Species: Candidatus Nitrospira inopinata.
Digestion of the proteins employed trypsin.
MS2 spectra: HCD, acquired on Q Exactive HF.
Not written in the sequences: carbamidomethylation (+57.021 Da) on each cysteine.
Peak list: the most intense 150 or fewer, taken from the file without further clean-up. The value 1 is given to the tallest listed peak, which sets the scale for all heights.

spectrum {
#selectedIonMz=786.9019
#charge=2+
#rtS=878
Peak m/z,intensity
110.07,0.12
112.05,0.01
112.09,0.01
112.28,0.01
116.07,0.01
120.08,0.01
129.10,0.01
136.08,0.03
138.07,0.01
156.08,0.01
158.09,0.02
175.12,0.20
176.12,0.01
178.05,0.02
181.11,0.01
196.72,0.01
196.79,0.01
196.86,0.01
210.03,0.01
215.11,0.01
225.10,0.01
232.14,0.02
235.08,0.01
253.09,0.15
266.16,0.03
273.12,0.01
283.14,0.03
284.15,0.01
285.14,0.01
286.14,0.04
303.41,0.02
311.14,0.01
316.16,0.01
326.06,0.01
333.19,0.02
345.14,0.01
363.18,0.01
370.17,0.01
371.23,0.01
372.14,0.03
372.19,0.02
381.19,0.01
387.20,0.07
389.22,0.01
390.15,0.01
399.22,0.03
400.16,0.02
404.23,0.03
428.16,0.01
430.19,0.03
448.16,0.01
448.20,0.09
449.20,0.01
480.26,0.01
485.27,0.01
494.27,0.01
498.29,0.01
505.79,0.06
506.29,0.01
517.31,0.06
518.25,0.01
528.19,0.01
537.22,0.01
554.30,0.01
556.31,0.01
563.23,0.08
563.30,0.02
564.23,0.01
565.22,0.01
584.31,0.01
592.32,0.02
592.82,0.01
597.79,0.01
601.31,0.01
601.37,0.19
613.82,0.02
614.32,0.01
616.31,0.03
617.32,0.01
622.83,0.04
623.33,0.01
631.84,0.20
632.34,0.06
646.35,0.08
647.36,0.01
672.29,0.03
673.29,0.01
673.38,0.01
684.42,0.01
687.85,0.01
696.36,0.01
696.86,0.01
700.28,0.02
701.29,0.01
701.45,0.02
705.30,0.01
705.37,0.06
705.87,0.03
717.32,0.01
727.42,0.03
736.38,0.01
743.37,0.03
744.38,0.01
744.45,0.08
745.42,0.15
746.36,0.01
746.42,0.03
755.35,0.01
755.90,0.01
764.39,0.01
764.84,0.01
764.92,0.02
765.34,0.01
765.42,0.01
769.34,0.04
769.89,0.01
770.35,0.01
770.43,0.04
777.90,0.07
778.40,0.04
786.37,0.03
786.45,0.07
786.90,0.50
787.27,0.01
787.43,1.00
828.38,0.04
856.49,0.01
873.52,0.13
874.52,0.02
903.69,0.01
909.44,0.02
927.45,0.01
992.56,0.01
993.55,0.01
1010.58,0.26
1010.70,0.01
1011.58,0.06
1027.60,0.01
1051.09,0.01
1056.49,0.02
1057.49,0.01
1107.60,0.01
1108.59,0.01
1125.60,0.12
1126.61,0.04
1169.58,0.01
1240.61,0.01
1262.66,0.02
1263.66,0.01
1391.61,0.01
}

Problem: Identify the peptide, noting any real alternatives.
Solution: YFHDHKVEIATGR
Probability: 0.99
Lower-ranked matches: none found

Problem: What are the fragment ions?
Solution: y1 (175.12), y2 (232.14), y3 (333.19), y4 (404.23), y5 (517.31), y6 (646.35), y7 (745.42), y8 (873.52), y9 (1010.58), y9++ (505.79), y10 (1125.60), y10++ (563.30), y11 (1262.66), y11++ (631.84), y12++ (705.37), b2 (311.14), b3 (448.20), b4 (563.23), b5 (700.28), b6 (828.38), b7 (927.45), b8 (1056.49), b9 (1169.58), b10 (1240.61), y1-NH3 (158.09), y2-NH3 (215.11), y3-NH3 (316.16), y4-NH3 (387.20), y8-NH3 (856.49), y9-H2O (992.56), y9-NH3 (993.55), y10-H2O (1107.60), y10-NH3 (1108.59), y10-H2O++ (554.30), y11-H2O++ (622.83), y12-H2O++ (696.36), b3-H2O (430.19), b7-H2O (909.44), a2 (283.14), a5 (672.29), precursor-H2O++ (777.90), precursor++ (786.90), int(HD-CO) (225.10), int(HD) (253.09), int(HK) (266.16), int(FH) (285.14), int(DHK) (381.19), int(HDH) (390.15), int(FHD) (400.16), int(DHKV) (480.26), int(HKVE) (494.27), int(HDHK) (518.25), int(FHDH) (537.22), imm H (110.07), imm R-NH3 (112.09), imm F (120.08), imm Y (136.08), y1 M+1 (176.12), a2 M+1 (284.15), b3 M+1 (449.20), y9++ M+1 (506.29), b4 M+1 (564.23), y11-H2O++ M+1 (623.33), y11++ M+1 (632.34), y6 M+1 (647.36), a5 M+1 (673.29), y12-H2O++ M+1 (696.86), b5 M+1 (701.29), y12++ M+1 (705.87), y7 M+1 (746.42), precursor-H2O++ M+1 (778.40), y8 M+1 (874.52), y9 M+1 (1011.58), b8 M+1 (1057.49), y10 M+1 (1126.61), y11 M+1 (1263.66)